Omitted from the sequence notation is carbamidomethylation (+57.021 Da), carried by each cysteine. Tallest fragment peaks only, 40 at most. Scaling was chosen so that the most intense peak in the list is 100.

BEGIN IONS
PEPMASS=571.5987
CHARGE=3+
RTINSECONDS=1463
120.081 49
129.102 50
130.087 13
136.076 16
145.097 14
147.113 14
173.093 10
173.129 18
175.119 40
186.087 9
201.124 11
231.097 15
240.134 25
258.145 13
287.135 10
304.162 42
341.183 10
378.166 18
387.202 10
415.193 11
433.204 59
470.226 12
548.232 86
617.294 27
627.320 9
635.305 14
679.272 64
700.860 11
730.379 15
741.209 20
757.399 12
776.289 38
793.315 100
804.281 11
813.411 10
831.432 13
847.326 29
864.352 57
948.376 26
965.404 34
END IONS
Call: EKTEFLTANMDEER (prob. 0.99)
PTMs: none; Elemental formula: C71H113N19O28S; Calculated mass: 1711.7723 Da; Precursor mass error: +1.1 ppm; Bond coverage: 10 of 13; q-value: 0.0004; Precursor neutral mass: 1711.774 Da; Residues whose order the peaks leave open: E1-K2, T3-F5
Matched peaks:
| m/z | ion |
|---|---|
| 120.08 | imm F |
| 145.10 | internal TA-CO |
| 173.09 | internal TA |
| 175.12 | y1 |
| 186.09 | internal AN |
| 231.10 | internal TE |
| 240.13 | b2-H2O |
| 258.15 | b2 |
| 287.14 | y2-NH3 |
| 304.16 | y2 |
| 341.18 | b3-H2O |
| 378.17 | internal TEF |
| 415.19 | y3-H2O |
| 433.20 | y3 |
| 470.23 | b4-H2O |
| 548.23 | y4 |
| 617.29 | b5-H2O |
| 635.31 | b5 |
| 679.27 | y5 |
| 730.38 | b6-H2O |
| 776.29 | y6-NH3 |
| 793.32 | y6 |
| 831.43 | b7-H2O |
| 847.33 | y7-NH3 |
| 864.35 | y7 |
| 948.38 | y8-NH3 |
| 965.40 | y8 |

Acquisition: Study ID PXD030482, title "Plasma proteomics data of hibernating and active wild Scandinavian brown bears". Organism: Ursus arctos arctos. Sample details: material: blood plasma (EDTA); extract: 50K MWCO filter permeate. Peptides were produced with trypsin as the protease. Spectra were acquired by HCD fragmentation; the instrument was Q Exactive HF.